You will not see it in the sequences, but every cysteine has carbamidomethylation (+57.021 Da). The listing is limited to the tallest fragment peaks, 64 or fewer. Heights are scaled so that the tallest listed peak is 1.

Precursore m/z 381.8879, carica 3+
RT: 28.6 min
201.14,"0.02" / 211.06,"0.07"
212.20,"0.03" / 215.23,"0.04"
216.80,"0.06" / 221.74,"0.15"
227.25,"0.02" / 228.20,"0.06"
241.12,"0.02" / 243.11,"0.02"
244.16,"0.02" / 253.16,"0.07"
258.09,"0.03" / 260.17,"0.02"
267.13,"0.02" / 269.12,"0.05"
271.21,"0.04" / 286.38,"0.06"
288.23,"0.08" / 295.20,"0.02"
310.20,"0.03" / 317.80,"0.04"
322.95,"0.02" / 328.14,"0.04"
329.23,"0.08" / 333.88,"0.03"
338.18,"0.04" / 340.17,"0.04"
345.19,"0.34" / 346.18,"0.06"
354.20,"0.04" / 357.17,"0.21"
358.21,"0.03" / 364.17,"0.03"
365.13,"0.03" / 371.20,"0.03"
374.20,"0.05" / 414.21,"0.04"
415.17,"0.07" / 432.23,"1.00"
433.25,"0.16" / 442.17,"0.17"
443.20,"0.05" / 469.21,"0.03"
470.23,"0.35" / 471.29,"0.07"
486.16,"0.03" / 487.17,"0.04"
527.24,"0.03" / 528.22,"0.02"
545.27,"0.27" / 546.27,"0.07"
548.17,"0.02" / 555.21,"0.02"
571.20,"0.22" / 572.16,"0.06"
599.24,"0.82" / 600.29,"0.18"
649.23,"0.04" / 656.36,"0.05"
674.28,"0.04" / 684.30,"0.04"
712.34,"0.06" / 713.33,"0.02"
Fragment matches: 288.23 y2 | 345.19 y3 | 432.23 y4 | 545.27 y5 | 674.28 y6 | 228.20 b2 | 357.17 b3 | 470.23 b4 | 599.24 b5 | 712.34 b6 | 414.21 y4-H2O | 340.17 b3-NH3 | 442.17 a4 | 358.21 b3 isotope | 433.25 y4 isotope | 471.29 b4 isotope | 546.27 y5 isotope | 600.29 b5 isotope | 713.33 b6 isotope
Ranked matches: {"AREIEISGIR": "99%"}
Calculated monoisotopic mass: 1142.6408 Da
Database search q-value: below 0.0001
Protein match: Probable N-acetyl-LL-diaminopimelate aminotransferase (dapX, P16524)

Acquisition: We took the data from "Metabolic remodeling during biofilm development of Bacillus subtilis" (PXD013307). The sample was sourced from Bacillus subtilis subsp. subtilis NCIB 3610 = ATCC 6051 = DSM 10. Recorded for this sample: strain: NCIB 3610; material: pellicle biofilm cells; time: 28 h. Digested with trypsin. MS2 fragmentation method: HCD. Low-resolution MS/MS; allow 0.5 m/z on fragment masses.